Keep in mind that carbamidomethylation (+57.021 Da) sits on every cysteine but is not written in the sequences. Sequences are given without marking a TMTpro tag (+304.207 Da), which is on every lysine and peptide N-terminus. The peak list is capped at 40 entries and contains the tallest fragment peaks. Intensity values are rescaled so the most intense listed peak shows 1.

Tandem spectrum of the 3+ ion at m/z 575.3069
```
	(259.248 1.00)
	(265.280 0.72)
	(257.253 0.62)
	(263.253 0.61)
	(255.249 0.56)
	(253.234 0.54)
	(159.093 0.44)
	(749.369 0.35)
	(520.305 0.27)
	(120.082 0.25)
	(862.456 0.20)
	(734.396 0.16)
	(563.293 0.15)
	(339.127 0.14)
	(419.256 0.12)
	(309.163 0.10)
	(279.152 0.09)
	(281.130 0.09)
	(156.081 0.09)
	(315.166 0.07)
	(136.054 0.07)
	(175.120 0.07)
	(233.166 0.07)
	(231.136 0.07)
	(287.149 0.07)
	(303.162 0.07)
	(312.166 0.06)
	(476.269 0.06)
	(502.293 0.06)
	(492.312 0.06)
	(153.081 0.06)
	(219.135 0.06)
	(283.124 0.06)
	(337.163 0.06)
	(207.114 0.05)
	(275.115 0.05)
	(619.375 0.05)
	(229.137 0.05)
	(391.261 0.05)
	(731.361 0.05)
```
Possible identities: {"NTVDQIWSFGPR": "99%"}
Mods: only the fixed ones
Molecular formula: C72[13C]7H119N19[15N]2O22
Precursor mass error: -1.5 ppm
Cleavages seen: 9 of 11
Measured neutral mass: 1722.899 Da
Ions assigned:
mz,ion
175.120,y1
476.269,y4
563.293,y5
749.369,y6
419.256,b1
520.305,b2
619.375,b3
734.396,b4
862.456,b5
312.166,y3-NH3
731.361,y6-H2O
502.293,b2-H2O
391.261,a1
492.312,a2
120.082,imm F
159.093,imm W

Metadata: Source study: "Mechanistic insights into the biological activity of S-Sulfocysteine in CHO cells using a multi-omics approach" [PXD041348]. Species sampled: Cricetulus griseus. Proteins were proteolysed with trypsin. Mass spectrometer used: timsTOF Pro.